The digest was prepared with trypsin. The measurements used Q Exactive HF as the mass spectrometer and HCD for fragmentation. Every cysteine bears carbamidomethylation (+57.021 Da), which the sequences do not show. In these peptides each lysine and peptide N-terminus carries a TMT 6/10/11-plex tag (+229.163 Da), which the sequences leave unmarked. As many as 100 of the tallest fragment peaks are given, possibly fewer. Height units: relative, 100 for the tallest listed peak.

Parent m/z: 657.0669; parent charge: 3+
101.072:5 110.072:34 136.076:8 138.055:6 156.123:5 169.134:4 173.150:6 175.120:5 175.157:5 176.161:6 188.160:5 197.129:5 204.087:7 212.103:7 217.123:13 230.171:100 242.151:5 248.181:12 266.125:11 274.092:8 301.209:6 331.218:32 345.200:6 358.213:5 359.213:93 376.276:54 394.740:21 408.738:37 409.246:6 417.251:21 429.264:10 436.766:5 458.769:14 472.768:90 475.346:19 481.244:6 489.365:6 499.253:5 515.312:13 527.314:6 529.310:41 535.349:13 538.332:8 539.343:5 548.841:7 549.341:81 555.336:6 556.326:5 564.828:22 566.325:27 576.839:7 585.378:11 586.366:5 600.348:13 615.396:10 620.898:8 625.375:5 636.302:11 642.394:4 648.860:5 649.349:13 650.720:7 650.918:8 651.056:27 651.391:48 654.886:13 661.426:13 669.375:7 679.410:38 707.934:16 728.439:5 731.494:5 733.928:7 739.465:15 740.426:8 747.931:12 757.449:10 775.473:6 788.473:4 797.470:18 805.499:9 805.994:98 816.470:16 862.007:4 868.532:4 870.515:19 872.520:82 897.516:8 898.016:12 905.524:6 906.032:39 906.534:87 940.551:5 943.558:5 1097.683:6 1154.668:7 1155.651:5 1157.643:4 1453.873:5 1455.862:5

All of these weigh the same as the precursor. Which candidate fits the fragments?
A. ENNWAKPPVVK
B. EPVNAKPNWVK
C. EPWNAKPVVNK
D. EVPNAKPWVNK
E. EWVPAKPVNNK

Answer: B
Matched b and y ions by option: 6 for A, 20 for B, 5 for C, 15 for D and 5 for E.

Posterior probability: 0.99
Marked peaks: 230.171 is whole tag; 805.994 is y10^2; 359.213 is b1; 872.520 is y5; 549.341 is b6^2; 376.276 is y1; 651.391 is precursor-17^3; 331.218 is y3^2; 651.056 is precursor-18^3; 475.346 is y2; 797.470 is b10^2; 707.934 is y8^2; 739.465 is internal-PVNAK; 661.426 is y3; 654.886 is b8^2; 747.931 is b9^2; 615.396 is y6^2; 740.426 is b5; 650.918 is y7^2; 669.375 is b4; 555.336 is b3; 1097.683 is b6; 775.473 is y4; 436.766 is y5^2; 642.394 is y7-17^2